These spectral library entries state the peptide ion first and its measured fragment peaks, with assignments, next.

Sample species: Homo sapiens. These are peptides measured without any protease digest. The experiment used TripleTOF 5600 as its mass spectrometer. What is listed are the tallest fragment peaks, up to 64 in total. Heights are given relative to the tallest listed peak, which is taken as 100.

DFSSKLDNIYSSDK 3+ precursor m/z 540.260
picco 120.080: 18 [F immonium]
picco 129.099: 12
picco 129.106: 17
picco 136.071: 9
picco 175.086: 11
picco 235.096: 17
picco 235.100: 31
picco 235.104: 75 [a2]
picco 235.117: 13
picco 262.142: 14 [y2]
picco 349.164: 13
picco 349.174: 11 [y3]
picco 416.252: 11 [internal SSKL]
picco 436.202: 21 [y4]
picco 436.208: 13
picco 436.214: 13
picco 445.217: 11
picco 515.246: 13
picco 515.253: 12
picco 515.259: 21
picco 515.268: 29
picco 525.195: 16
picco 599.243: 12
picco 599.251: 46
picco 599.262: 92
picco 599.270: 50 [y5]
picco 599.276: 33
picco 599.286: 26
picco 599.320: 10
picco 666.859: 10
picco 678.828: 75 [y12 2+]
picco 731.368: 19
picco 758.386: 10
picco 758.402: 13
picco 826.410: 17 [y7]
picco 842.454: 10
picco 859.440: 11
picco 871.384: 20
picco 889.427: 11
picco 907.384: 18
picco 907.413: 25 [b8]
picco 907.420: 16
picco 907.430: 16
picco 941.426: 18 [y8]
picco 941.452: 9
picco 1020.520: 14 [b9]
picco 1054.490: 22
picco 1054.510: 19 [y9]
picco 1054.527: 15
picco 1182.563: 12
picco 1182.578: 27 [y10]
picco 1269.642: 15 [y11]
picco 1291.617: 18
picco 1356.662: 46 [y12]
picco 1356.676: 100
picco 1356.706: 62
picco 1377.737: 10
picco 1461.748: 22
picco 1461.775: 25
picco 1518.767: 34
picco 1518.796: 51
picco 1599.855: 13
picco 1617.819: 45
picco 1617.852: 44
Confidence in the match: very high, 99%